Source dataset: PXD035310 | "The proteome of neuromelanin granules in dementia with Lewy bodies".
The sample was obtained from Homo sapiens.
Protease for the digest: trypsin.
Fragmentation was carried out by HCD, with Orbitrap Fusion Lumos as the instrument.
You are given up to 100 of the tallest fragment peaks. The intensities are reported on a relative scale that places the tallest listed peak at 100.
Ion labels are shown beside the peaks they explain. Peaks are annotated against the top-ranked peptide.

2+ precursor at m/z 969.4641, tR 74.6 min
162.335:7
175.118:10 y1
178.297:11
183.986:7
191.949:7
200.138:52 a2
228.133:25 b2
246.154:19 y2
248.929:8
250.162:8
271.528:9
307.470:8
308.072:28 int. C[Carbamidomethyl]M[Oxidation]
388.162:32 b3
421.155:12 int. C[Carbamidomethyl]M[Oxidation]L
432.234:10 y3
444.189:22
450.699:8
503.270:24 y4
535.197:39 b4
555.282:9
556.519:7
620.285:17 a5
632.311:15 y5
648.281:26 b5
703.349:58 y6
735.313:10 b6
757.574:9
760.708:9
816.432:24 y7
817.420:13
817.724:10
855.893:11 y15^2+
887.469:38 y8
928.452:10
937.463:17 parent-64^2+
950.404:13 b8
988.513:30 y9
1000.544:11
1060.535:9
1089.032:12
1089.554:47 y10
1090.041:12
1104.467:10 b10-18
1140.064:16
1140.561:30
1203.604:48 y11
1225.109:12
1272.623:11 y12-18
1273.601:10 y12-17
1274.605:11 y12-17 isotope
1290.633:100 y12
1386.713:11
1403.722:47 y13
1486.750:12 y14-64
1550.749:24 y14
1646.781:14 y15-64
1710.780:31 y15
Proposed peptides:
* [Carbamidomethyl]-AVC[Carbamidomethyl]M[Oxidation]LSNTTAIAEAWAR [more likely than not, 70%]